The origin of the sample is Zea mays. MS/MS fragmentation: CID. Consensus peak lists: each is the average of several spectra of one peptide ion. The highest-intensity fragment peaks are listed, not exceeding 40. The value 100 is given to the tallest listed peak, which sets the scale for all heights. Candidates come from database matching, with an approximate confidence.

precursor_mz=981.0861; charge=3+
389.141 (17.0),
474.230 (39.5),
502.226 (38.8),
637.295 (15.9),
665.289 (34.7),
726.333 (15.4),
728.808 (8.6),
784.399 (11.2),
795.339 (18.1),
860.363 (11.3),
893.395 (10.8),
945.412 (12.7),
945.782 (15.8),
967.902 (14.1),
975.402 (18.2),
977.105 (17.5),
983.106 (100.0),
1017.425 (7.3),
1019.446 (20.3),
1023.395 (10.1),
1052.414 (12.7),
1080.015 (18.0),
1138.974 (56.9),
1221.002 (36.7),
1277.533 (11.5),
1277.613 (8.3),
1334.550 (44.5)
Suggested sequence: LC(+57.02)DLYENDSIFDKFEC(+57.02)C(+57.02)QSGDGLR (prob. 0.90)
Formula: C123H185N33O45S3
Theoretical neutral mass: 2940.2364 Da
Intensity explained: 51%
Bonds covered: 8 of 23
Residues whose order the peaks leave open: L1-C2, E6-N7, S9-D12, K13-E15, C16-R24
Annotation: 389.141 b3, 474.230 a4, 502.226 b4, 637.295 a5, 665.289 b5, 728.808 y12^2, 945.412 b15^2, 975.402 precursor-NH3^3, 1017.425 y17^2, 1023.395 b8, 1052.414 y9, 1138.974 y19^2, 1334.550 y22^2